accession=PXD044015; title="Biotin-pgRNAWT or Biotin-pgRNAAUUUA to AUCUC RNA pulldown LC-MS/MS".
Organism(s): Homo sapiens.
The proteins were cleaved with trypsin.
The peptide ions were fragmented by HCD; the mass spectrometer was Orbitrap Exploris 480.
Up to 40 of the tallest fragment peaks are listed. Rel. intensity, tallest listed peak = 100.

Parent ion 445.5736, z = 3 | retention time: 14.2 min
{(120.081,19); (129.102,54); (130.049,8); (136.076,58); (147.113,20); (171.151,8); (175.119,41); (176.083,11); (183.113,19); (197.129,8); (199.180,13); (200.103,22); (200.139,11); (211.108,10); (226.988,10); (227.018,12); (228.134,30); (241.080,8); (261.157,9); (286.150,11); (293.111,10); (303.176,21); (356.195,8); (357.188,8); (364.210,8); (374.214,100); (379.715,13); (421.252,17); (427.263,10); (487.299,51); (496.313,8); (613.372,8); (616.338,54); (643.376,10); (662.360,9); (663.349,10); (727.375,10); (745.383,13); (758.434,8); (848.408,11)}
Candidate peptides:
- VKAQYEEIAQR (almost certain)
PTMs: none
Calculated mass: 1333.6990 Da
Mass error: -0.0 ppm
Matched intensity: 56%
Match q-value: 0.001
Specificity: one end was not made by the enzyme
Residues the ladder does not order: V1-Q4
Fragment annotation:
{(120.081,19) unassigned; (129.102,54) unassigned; (130.049,8) unassigned; (136.076,58) Imm-Y; (147.113,20) unassigned; (171.151,8) unassigned; (175.119,41) y1; (176.083,11) unassigned; (183.113,19) unassigned; (197.129,8) unassigned; (199.180,13) unassigned; (200.103,22) internal-AQ; (200.139,11) internal-KA; (211.108,10) unassigned; (226.988,10) unassigned; (227.018,12) unassigned; (228.134,30) unassigned; (241.080,8) unassigned; (261.157,9) unassigned; (286.150,11) y2-NH3; (293.111,10) internal-YE; (303.176,21) y2; (356.195,8) unassigned; (357.188,8) y3-NH3; (364.210,8) unassigned; (374.214,100) y3; (379.715,13) unassigned; (421.252,17) unassigned; (427.263,10) b4; (487.299,51) y4; (496.313,8) unassigned; (613.372,8) unassigned; (616.338,54) y5; (643.376,10) unassigned; (662.360,9) unassigned; (663.349,10) unassigned; (727.375,10) y6-H2O; (745.383,13) y6; (758.434,8) unassigned; (848.408,11) b7}